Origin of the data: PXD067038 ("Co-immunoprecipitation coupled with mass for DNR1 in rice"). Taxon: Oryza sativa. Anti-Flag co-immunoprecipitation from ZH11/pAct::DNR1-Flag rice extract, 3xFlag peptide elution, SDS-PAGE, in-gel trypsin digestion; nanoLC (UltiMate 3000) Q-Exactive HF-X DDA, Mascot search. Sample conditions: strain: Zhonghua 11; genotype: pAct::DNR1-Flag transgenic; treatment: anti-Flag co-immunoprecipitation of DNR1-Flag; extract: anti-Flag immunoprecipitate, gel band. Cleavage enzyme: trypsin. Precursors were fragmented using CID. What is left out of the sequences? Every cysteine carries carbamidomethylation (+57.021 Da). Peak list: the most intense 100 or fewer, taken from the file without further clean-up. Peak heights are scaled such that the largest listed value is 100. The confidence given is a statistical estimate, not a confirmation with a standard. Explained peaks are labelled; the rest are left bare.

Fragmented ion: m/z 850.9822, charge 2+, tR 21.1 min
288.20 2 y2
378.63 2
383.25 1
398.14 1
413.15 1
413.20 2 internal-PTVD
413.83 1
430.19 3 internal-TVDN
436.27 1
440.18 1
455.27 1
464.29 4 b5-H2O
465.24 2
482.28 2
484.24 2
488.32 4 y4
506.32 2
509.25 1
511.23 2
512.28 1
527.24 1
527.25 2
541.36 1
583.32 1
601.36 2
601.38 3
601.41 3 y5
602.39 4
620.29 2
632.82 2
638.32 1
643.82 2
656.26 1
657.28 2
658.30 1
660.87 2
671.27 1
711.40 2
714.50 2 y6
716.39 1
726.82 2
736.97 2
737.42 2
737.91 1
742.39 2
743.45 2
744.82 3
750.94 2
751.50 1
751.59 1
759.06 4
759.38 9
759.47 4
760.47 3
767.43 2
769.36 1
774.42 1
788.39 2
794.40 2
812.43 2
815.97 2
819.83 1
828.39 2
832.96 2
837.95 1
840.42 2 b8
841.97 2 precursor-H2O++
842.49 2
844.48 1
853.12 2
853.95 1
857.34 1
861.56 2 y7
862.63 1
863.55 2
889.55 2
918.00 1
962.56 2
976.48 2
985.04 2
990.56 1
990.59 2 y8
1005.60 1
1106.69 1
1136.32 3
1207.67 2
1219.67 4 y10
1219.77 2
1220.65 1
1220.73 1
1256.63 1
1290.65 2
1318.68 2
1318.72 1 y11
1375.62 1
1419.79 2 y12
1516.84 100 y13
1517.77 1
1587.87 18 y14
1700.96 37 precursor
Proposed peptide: IAPTVDNEFLLSLLR (0.99)
PTMs: none; Theoretical neutral mass: 1699.9509 Da; Precursor error: -0.6 ppm; Cleavages seen: 11 of 14; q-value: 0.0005; Observed mass: 1699.950 Da; Residues the ladder does not order: D6-N7, S12-L13, L14-R15